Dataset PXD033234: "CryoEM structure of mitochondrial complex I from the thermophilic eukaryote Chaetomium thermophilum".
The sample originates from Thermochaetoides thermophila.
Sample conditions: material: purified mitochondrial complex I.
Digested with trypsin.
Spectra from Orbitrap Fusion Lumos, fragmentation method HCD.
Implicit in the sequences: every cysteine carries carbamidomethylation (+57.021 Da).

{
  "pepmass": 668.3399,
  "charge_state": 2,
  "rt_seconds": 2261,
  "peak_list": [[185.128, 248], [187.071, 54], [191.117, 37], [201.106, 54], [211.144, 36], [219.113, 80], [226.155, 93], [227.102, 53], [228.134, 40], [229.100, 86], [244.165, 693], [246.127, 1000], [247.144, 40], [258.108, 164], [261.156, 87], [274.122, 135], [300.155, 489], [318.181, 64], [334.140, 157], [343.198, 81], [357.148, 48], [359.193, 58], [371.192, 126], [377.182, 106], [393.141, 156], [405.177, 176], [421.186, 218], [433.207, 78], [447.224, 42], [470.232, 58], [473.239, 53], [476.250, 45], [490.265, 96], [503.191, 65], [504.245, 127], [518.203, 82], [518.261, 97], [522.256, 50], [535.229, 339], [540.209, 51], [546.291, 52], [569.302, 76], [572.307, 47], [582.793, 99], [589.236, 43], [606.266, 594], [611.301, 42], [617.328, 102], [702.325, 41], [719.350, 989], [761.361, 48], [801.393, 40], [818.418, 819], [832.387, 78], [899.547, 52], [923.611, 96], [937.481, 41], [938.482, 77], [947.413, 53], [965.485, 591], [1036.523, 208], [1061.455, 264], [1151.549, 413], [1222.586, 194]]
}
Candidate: IADAFVLANCGGK
ID confidence: 0.99
Formula: C58H94N16O18S | Protein: Protein transport protein SEC31 (CTHT_0002660, G0RZE3) | Location: 573-585 | Residues the ladder does not order: G11-K13
Matched peaks:
mz,ion
185.128,b2
187.071,internal-AD
191.117,internal-AF-CO
219.113,internal-AF
247.144,internal-FV
258.108,internal-ADA
261.156,y3
300.155,b3
318.181,internal-AFV
334.140,internal-DAF
343.198,a4
371.192,b4
405.177,internal-ADAF
421.186,y4
433.207,internal-DAFV
490.265,a5
518.203,y5-NH3
518.261,b5
535.229,y5
589.236,y6-NH3
606.266,y6
617.328,b6
702.325,y7-NH3
719.350,y7
801.393,y8-NH3
818.418,y8
965.485,y9
1036.523,y10
1151.549,y11
1222.586,y12
Apparently also in the isolation window: CINDYFYDPK/2 at m/z 667.79, with y2 244.165, b2 274.122, y3 359.193, b4 503.191, y4 522.256, y6 832.387, y7 947.413, y8 1061.455